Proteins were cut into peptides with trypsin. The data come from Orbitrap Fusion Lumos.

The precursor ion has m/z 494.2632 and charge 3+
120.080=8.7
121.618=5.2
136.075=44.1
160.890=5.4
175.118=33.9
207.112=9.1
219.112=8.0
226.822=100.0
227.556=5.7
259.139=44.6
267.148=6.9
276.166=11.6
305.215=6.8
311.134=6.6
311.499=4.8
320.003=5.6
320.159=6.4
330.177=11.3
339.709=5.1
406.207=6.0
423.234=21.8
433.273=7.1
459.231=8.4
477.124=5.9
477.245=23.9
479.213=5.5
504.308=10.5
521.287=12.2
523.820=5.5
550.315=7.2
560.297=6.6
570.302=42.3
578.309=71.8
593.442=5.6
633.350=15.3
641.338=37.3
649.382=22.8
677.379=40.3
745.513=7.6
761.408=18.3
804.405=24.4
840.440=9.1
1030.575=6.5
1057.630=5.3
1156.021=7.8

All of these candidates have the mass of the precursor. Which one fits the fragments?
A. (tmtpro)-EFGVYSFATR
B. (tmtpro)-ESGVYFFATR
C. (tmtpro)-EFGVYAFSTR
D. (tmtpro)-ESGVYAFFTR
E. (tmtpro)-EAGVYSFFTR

Final answer: D, (tmtpro)-ESGVYAFFTR. In terms of matched b and y ions, the counts are 2 for A, 8 for B, 2 for C, 10 for D and 4 for E.

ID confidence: near certain, 99%
Peak annotations:
ion	m/z
Imm-F	120.080
Imm-Y	136.075
y1	175.118
int. AF	219.112
y2-17	259.139
y2	276.166
tag ion	305.215
int. GVY	320.159
y3-17	406.207
y3	423.234
b2	521.287
a3	550.315
b3-18	560.297
y4	570.302
b3	578.309
y5	641.338
a4	649.382
b4	677.379
y6	804.405
b5	840.440